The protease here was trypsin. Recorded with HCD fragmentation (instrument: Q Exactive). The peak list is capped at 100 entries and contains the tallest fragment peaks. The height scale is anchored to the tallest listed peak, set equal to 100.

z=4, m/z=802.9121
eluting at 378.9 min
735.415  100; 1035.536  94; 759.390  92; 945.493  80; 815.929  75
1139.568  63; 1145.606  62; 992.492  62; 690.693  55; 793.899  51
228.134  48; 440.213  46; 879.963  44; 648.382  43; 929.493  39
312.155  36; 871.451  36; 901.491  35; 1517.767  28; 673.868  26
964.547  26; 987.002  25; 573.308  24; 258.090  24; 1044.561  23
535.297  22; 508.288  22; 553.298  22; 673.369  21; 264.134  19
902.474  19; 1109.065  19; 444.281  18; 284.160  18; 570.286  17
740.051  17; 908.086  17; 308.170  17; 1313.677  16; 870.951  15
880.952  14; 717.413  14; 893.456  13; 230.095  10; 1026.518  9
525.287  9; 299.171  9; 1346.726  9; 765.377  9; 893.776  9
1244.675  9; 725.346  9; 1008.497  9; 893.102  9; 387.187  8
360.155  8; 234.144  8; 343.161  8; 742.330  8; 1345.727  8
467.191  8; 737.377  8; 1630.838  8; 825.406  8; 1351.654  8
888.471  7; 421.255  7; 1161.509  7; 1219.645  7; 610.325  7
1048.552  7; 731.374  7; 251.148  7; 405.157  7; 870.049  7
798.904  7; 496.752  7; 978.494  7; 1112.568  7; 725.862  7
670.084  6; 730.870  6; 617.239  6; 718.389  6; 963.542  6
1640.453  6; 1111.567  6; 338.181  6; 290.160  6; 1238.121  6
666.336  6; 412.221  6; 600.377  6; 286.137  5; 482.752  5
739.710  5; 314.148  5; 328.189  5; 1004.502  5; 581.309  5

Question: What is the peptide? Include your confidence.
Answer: NLAVHLSPC[Carbamidomethyl]FPDVQLGDTVTVGQC[Carbamidomethyl]RPLSK, 0.99

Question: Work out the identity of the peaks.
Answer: b(2)+ 228.134, int(PC[Carbamidomethyl]-CO) 230.095, y(2)+ 234.144, int(HL) 251.148, int(PC[Carbamidomethyl]) 258.090, int(LGD) 286.137, b(3)+ 299.171, int(AVH) 308.170, int(PDV) 312.155, int(HLS) 338.181, int(DVQ) 343.161, int(FPD) 360.155, int(LGDT) 387.187, int(PC[Carbamidomethyl]F) 405.157, int(LAVH) 421.255, int(PDVQ) 440.213, y(4)+ 444.281, b(9)++ 496.752, b(5)+ 535.297, int(PDVQL) 553.298, b(10)++ 570.286, y(10)++ 573.308, y(5)+ 600.377, int(PC[Carbamidomethyl]FPD) 617.239, b(6)+ 648.382, y(12)++ 673.369, y(12)++ M+1 673.868, y(19)+++ 690.693, b(7)-H2O+ 717.413, b(7)-NH3+ 718.389, b(13)++ 725.862, y(13)++ 730.870, y(13)++ M+1 731.374, b(7)+ 735.415, y(20)+++ 739.710, y(14)++ 759.390, y(15)++ 815.929, y(22)+++ 825.406, y(16)-H2O++ 870.951, y(7)-NH3+ 871.451, y(16)++ 879.963, y(7)+ 888.471, y(17)++ 929.493, y(8)+ 945.493, y(18)-NH3++ 978.494, y(18)++ 987.002, b(9)+ 992.492, y(19)-H2O++ 1026.518, y(19)++ 1035.536, y(9)+ 1044.561, y(20)++ 1109.065, a(10)+ 1111.567, a(10)+ M+1 1112.568, b(10)+ 1139.568, y(10)+ 1145.606, y(11)+ 1244.675, y(12)+ 1345.727, y(12)+ M+1 1346.726, b(12)+ 1351.654, y(14)+ 1517.767, y(15)+ 1630.838

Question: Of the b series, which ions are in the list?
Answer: b2, b3, b5, b6, b7, b9, b10, b12 and b13.

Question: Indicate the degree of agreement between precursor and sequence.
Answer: The m/z calculates to 802.9115, so the error is +0.7 ppm.

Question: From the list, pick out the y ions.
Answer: y2, y4, y5, y7, y8, y9, y10, y11, y12, y13, y14, y15, y16, y17, y18, y19, y20 and y22.

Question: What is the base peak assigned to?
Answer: It is b(7)+ at m/z 735.415: the first 7 residues (NLAVHLS), charge 1+.